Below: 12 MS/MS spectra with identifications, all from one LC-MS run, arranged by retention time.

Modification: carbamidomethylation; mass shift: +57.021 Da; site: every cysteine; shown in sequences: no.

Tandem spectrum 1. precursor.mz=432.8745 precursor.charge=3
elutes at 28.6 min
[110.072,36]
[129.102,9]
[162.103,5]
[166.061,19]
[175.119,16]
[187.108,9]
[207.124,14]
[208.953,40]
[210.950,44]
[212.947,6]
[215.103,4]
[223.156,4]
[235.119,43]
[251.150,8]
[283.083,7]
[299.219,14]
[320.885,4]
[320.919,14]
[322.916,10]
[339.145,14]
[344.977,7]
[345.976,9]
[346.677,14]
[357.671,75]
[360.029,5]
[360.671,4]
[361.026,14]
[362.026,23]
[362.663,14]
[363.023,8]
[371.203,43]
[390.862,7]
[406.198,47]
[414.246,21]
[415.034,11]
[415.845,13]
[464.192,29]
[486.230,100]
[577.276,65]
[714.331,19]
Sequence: DVRDPHLCER
Confidence in the match: almost certain, 99%
Assignments:
175.119 → y1
464.192 → y3
577.276 → y4
714.331 → y5
357.671 → y5++
406.198 → y6++
215.103 → b2
371.203 → b3
486.230 → b4
360.671 → b6++
187.108 → a2
207.124 → int(PH-CO)
223.156 → int(HL-CO)
235.119 → int(PH)
251.150 → int(HL)
110.072 → Imm-H

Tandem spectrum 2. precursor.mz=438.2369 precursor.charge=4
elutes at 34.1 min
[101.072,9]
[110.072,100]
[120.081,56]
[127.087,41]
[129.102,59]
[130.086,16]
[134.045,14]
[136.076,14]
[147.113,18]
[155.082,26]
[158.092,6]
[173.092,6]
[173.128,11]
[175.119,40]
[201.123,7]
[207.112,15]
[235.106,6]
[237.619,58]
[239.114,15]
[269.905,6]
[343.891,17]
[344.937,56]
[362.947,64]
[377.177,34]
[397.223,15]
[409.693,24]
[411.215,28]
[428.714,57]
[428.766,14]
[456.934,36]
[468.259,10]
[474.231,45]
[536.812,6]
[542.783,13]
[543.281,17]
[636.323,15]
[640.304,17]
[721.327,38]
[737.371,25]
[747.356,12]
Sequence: AGKVEAQHILASAPSDR
Confidence in the match: highly likely, 90%
Assignments:
175.119 → y1
377.177 → y3
474.231 → y4
237.619 → y4++
411.215 → b8++
158.092 → y1-NH3
120.081 → b3-H2O++
101.072 → a2
110.072 → Imm-H

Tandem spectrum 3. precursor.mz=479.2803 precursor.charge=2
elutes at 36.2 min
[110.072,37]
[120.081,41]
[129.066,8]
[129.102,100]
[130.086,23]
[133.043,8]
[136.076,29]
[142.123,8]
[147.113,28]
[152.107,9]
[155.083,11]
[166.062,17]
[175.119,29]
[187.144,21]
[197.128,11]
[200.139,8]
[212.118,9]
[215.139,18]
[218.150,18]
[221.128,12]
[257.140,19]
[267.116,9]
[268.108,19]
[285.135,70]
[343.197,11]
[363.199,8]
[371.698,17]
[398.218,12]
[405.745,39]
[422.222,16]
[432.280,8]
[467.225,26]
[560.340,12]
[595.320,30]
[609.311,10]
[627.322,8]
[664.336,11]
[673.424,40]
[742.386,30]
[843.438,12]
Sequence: FHIQTIAK
Confidence in the match: almost certain, 99%
Assignments:
147.113 → y1
218.150 → y2
432.280 → y4
560.340 → y5
673.424 → y6
405.745 → y7++
285.135 → b2
398.218 → b3
627.322 → b5
129.102 → y1-H2O
130.086 → y1-NH3
200.139 → y2-H2O
609.311 → b5-H2O
257.140 → a2
187.144 → int(TI-CO)
197.128 → int(TI-H2O)
215.139 → int(TI)
343.197 → int(IQT)
110.072 → Imm-H
120.081 → Imm-F

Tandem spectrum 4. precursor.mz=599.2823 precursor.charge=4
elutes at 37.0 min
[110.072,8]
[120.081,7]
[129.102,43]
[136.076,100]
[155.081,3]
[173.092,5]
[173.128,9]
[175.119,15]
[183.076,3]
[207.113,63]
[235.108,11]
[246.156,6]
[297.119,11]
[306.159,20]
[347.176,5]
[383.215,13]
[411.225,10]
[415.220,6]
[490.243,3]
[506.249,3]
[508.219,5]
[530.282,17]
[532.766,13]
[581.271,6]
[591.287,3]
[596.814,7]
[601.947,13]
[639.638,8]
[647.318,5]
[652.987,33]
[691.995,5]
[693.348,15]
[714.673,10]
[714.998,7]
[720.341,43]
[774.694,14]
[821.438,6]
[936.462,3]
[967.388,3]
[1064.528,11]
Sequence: AYSDM(ox)REANYIGADKYFHAR
Confidence in the match: highly likely, 90%
Assignments:
175.119 → y1
246.156 → y2
383.215 → y3
530.282 → y4
693.348 → y5
347.176 → y5++
821.438 → y6
411.225 → y6++
936.462 → y7
1064.528 → y9
532.766 → y9++
235.108 → b2
207.113 → a2
110.072 → Imm-H
120.081 → Imm-F
136.076 → Imm-Y

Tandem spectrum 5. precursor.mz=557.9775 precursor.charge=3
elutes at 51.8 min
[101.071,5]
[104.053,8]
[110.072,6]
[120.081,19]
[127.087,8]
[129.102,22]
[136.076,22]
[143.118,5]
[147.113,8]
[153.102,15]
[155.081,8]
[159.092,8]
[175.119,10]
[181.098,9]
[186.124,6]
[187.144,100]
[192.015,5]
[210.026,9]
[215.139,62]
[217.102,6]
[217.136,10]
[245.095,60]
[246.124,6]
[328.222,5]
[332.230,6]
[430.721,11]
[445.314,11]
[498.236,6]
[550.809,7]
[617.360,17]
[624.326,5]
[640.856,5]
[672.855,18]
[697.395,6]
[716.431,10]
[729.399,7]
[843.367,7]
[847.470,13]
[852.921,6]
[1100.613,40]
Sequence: TLLPM(ox)PGVMVGDIGKK
Confidence in the match: almost certain, 99%
Assignments:
147.113 → y1
332.230 → y3
445.314 → y4
617.360 → y6
716.431 → y7
847.470 → y8
1100.613 → y11
550.809 → y11++
624.326 → y12++
672.855 → y13++
729.399 → y14++
215.139 → b2
328.222 → b3
129.102 → y1-H2O
640.856 → y13-CH4SO++
697.395 → y14-CH4SO++
187.144 → a2
127.087 → int(PG-CO)
155.081 → int(PG)
186.124 → int(GK)
217.102 → int(PM(ox)-CO)
245.095 → int(PM(ox))
498.236 → int(PM(ox)PGV)
104.053 → Imm-M

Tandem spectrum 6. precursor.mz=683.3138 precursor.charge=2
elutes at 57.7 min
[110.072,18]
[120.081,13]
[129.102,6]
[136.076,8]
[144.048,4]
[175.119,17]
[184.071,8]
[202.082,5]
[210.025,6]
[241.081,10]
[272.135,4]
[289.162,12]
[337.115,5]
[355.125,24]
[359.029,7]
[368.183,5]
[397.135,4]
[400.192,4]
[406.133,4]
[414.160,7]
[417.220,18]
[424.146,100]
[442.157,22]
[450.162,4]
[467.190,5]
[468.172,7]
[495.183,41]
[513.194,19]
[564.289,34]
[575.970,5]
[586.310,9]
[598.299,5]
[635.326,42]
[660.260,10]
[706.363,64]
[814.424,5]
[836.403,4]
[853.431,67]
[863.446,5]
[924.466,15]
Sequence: (pyro)-QENSAFAAFQNR
Confidence in the match: almost certain, 99%
Assignments:
175.119 → y1
289.162 → y2
417.220 → y3
564.289 → y4
635.326 → y5
706.363 → y6
853.431 → y7
924.466 → y8
241.081 → b2
355.125 → b3
442.157 → b4
513.194 → b5
660.260 → b6
272.135 → y2-NH3
400.192 → y3-NH3
836.403 → y7-NH3
337.115 → b3-H2O
424.146 → b4-H2O
495.183 → b5-H2O
414.160 → a4
184.071 → int(NS-H2O)
202.082 → int(NS)
120.081 → Imm-F

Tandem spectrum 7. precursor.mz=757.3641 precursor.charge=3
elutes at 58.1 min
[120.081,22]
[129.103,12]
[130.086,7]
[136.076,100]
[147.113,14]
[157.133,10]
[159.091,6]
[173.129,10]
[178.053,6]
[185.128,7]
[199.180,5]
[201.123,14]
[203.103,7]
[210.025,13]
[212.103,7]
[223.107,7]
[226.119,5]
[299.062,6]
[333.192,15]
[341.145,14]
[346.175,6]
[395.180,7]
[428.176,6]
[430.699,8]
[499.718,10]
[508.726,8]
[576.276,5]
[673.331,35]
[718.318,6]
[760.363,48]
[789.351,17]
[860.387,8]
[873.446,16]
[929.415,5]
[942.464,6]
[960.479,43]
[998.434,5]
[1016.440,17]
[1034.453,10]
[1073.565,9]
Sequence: (pyro)-QSNNKYAASSYLSLSPNEWK
Confidence in the match: almost certain, 99%
Assignments:
147.113 → y1
333.192 → y2
576.276 → y4
673.331 → y5
760.363 → y6
873.446 → y7
960.479 → y8
1073.565 → y9
718.318 → b6
789.351 → b7
395.180 → b7++
860.387 → b8
430.699 → b8++
1034.453 → b10
129.103 → y1-H2O
130.086 → y1-NH3
223.107 → y3-NH3++
942.464 → y8-H2O
929.415 → b9-H2O
1016.440 → b10-H2O
508.726 → b10-H2O++
173.129 → int(LS-CO)
201.123 → int(LS)
212.103 → int(PN)
341.145 → int(PNE)
428.176 → int(SPNE)
136.076 → Imm-Y
159.091 → Imm-W

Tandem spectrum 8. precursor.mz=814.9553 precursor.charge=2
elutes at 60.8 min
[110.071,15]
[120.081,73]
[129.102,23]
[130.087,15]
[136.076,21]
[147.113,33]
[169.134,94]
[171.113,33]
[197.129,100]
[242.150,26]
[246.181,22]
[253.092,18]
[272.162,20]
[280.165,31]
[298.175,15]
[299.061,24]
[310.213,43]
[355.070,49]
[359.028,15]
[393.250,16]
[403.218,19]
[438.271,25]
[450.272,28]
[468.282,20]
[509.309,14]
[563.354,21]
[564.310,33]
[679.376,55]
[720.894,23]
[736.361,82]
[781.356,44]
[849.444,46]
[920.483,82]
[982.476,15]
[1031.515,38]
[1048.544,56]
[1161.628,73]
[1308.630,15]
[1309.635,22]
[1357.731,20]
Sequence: LGTPVLQALGDGNFVK
Confidence in the match: almost certain, 99%
Assignments:
147.113 → y1
246.181 → y2
393.250 → y3
564.310 → y5
736.361 → y7
849.444 → y8
920.483 → y9
1048.544 → y10
1161.628 → y11
679.376 → y13++
171.113 → b2
272.162 → b3
468.282 → b5
129.102 → y1-H2O
130.087 → y1-NH3
1031.515 → y10-NH3
720.894 → y14-H2O++
450.272 → b5-H2O
563.354 → b6-H2O
169.134 → int(PV-CO)
197.129 → int(PV)
242.150 → int(LQ)
280.165 → int(TPV-H2O)
298.175 → int(TPV)
310.213 → int(PVL)
438.271 → int(PVLQ)
509.309 → int(PVLQA)
120.081 → Imm-F

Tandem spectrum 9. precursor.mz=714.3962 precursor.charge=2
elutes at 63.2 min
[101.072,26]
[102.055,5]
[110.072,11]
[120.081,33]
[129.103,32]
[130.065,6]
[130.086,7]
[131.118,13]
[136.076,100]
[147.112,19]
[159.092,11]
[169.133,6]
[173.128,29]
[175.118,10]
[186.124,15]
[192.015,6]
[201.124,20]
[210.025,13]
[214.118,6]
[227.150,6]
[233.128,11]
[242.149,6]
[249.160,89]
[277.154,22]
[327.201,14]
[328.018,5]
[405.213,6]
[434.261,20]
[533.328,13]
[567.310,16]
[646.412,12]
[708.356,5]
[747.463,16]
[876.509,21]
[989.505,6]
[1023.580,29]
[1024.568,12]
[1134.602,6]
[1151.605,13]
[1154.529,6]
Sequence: YIQFETLVSSIK
Confidence in the match: almost certain, 99%
Assignments:
147.112 → y1
434.261 → y4
533.328 → y5
646.412 → y6
747.463 → y7
876.509 → y8
1023.580 → y9
277.154 → b2
405.213 → b3
129.103 → y1-H2O
130.086 → y1-NH3
1134.602 → y10-NH3
567.310 → y10-H2O++
249.160 → a2
173.128 → int(SI-CO)
201.124 → int(SI)
242.149 → int(IQ)
101.072 → Imm-Q
102.055 → Imm-E
120.081 → Imm-F
136.076 → Imm-Y

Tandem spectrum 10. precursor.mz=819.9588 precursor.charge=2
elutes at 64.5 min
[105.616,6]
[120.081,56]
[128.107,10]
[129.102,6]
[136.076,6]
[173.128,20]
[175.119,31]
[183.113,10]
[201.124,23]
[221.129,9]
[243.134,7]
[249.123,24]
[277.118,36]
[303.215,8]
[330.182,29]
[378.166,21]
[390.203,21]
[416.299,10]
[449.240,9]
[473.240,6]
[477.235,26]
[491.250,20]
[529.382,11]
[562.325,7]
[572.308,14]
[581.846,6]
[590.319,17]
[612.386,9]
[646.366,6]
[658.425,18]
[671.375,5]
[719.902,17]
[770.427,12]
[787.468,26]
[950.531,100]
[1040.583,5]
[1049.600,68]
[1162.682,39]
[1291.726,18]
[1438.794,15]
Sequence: VTFELVYEELLKR
Confidence in the match: almost certain, 99%
Assignments:
175.119 → y1
303.215 → y2
416.299 → y3
529.382 → y4
658.425 → y5
787.468 → y6
950.531 → y7
1049.600 → y8
1162.682 → y9
581.846 → y9++
1291.726 → y10
646.366 → y10++
1438.794 → y11
719.902 → y11++
770.427 → y12++
201.124 → b2
477.235 → b4
590.319 → b5
183.113 → b2-H2O
330.182 → b3-H2O
572.308 → b5-H2O
671.375 → b6-H2O
173.128 → a2
449.240 → a4
562.325 → a5
221.129 → int(TF-CO)
243.134 → int(EL)
249.123 → int(TF)
277.118 → int(FE)
378.166 → int(TFE)
390.203 → int(FEL)
491.250 → int(TFEL)
120.081 → Imm-F
136.076 → Imm-Y

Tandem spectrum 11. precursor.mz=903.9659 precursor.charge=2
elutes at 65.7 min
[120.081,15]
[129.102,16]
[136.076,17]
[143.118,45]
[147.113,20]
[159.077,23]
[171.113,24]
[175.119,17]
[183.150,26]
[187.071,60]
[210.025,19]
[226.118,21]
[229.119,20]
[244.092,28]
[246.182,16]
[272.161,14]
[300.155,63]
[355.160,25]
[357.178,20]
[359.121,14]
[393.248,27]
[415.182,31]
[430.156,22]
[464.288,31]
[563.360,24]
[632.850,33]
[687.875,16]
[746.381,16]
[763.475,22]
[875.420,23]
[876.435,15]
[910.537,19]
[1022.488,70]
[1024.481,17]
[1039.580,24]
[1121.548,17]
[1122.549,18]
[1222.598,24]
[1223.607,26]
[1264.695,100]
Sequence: DAIDQPQEFTVVAFVK
Confidence in the match: almost certain, 99%
Assignments:
147.113 → y1
246.182 → y2
393.248 → y3
464.288 → y4
563.360 → y5
763.475 → y7
910.537 → y8
1039.580 → y9
1264.695 → y11
632.850 → y11++
187.071 → b2
300.155 → b3
415.182 → b4
129.102 → y1-H2O
687.875 → y12-H2O++
159.077 → a2
272.161 → a3
143.118 → int(VA-CO)
171.113 → int(VA)
226.118 → int(QP)
229.119 → int(ID)
244.092 → int(DQ)
355.160 → int(PQE)
357.178 → int(IDQ)
120.081 → Imm-F

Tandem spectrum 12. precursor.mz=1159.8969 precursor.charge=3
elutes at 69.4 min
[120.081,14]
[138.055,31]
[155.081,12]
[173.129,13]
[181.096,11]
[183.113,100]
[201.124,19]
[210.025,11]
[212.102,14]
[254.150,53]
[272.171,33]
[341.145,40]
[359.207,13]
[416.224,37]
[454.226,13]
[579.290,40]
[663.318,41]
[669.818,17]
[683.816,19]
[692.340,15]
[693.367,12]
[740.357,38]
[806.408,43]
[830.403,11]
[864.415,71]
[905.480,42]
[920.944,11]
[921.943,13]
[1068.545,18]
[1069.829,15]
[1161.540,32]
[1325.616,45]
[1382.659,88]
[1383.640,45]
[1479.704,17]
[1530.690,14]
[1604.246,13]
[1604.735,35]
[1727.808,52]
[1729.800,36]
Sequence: ISAPGGEIEVDDHLGFLPTFGPCYVNLYGSPR
Confidence in the match: highly likely, 90%
Assignments:
272.171 → y2
359.207 → y3
416.224 → y4
579.290 → y5
806.408 → y7
905.480 → y8
1068.545 → y9
1325.616 → y11
663.318 → y11++
1382.659 → y12
1727.808 → y15
864.415 → y15++
920.944 → y16++
201.124 → b2
183.113 → b2-H2O
254.150 → b3-H2O
173.129 → a2
155.081 → int(PG)
212.102 → int(PGG)
341.145 → int(PGGE)
454.226 → int(PGGEI)
120.081 → Imm-F

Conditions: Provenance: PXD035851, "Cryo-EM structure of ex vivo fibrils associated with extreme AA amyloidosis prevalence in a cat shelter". The sample comes from Felis catus. AA amyloid fibrils were extracted post-mortem from the kidney of a domestic short hair cat that died of renal failure in a shelter with high AA amyloidosis prevalence. The fibril extract was analysed by cryo-EM for structure and by LC-MS/MS to identify the fibril protein (serum amyloid A). There is a single proteomics run and no comparison groups. Recorded for this sample: strain: domestic short hair; material: kidney; health: AA amyloidosis with renal failure; setting: animal shelter. The digest was prepared with trypsin. Instrument and fragmentation method: Q Exactive, HCD.